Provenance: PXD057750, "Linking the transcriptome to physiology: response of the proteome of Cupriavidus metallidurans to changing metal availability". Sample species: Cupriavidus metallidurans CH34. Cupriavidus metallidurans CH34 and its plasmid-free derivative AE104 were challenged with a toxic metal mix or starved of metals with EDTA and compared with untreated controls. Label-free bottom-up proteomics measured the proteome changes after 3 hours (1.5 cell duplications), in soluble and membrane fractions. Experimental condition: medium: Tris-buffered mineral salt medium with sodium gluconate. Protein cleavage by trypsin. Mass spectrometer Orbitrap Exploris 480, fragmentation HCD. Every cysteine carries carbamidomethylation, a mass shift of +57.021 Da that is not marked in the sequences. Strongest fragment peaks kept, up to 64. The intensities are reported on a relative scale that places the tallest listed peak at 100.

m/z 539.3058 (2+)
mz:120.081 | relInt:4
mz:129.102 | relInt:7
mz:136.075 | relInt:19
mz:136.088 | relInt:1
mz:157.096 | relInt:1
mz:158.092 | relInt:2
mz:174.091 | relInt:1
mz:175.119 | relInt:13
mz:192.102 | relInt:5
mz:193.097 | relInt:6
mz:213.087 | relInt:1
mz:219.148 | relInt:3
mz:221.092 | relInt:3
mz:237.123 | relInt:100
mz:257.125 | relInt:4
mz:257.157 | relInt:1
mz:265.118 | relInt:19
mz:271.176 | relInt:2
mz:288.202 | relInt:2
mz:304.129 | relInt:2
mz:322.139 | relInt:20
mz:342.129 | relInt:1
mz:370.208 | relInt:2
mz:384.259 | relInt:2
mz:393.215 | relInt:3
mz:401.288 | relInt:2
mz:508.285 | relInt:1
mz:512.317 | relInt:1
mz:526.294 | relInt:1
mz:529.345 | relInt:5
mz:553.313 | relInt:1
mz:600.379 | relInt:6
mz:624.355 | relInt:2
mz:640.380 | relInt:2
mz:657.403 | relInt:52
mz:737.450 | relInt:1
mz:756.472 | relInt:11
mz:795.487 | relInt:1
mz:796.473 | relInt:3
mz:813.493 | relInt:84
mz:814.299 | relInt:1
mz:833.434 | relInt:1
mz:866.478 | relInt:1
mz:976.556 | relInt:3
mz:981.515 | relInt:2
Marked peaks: internal GV-CO 129.10; imm. Y 136.08; internal GV 157.10; y1-NH3 158.09; y1 175.12; internal YG-CO 193.10; internal YG 221.09; a2 237.12; internal GAQ 257.13; b2 265.12; y2-NH3 271.18; y2 288.20; b3-H2O 304.13; b3 322.14; internal GAQI 370.21; y3-NH3 384.26; y3 401.29; y4-NH3 512.32; y4 529.35; y5 600.38; y6-NH3 640.38; y6 657.40; y7 756.47; y8-NH3 796.47; y8 813.49; y9 976.56
Candidate sequences:
1. TYGVGAQILR: 0.99
PTMs: none | Share of listed intensity explained: 92% | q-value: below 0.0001